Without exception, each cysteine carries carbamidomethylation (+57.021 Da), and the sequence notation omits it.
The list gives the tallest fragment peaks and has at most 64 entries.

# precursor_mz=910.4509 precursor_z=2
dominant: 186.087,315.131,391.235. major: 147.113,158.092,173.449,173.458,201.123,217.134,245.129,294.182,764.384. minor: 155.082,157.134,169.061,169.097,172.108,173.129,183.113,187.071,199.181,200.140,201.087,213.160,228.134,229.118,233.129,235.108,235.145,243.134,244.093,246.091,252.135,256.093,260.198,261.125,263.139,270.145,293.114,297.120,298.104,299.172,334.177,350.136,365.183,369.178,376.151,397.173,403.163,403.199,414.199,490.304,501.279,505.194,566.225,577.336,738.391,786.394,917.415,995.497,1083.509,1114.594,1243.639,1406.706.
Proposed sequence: NAEVYEGFSFVSVPFK
Match confidence: 99%
Mods: none | Elemental formula: C87H122N18O25 | Calculated mass: 1818.8829 Da | Bond coverage: 10 of 15 | Taxon: Fusobacterium nucleatum
Interpreted peaks: y3 = 391.24, b3 = 315.13, b2 = 186.09, a2 = 158.09, y1 = 147.11, y2 = 294.18, internal PF-CO = 217.13, internal EV-CO = 201.12, internal PF = 245.13, y5 = 577.34, b3-NH3 = 298.10, y10 = 1114.59, b2-NH3 = 169.06, internal EV = 229.12, b3-H2O = 297.12, y12 = 1406.71, internal YE = 293.11, internal FS = 235.11, y11 = 1243.64, b4 = 414.20, y4 = 490.30, internal VY = 263.14, internal AE = 201.09, internal VY-CO = 235.15, internal YEG = 350.14, internal SFV = 334.18, internal EG = 187.07, b4-NH3 = 397.17

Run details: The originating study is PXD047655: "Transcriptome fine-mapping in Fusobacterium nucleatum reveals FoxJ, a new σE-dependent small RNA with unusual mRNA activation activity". Taxonomy: Fusobacterium nucleatum subsp. nucleatum ATCC 23726. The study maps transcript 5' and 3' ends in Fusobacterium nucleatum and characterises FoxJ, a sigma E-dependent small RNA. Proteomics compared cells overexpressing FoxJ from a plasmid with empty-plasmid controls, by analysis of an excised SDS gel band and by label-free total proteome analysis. Conditions of this sample: strain: ATCC 23726; material: cells; genome: NZ_CP028109.1. Proteins were proteolysed with trypsin. Data were collected with HCD fragmentation on Orbitrap Fusion.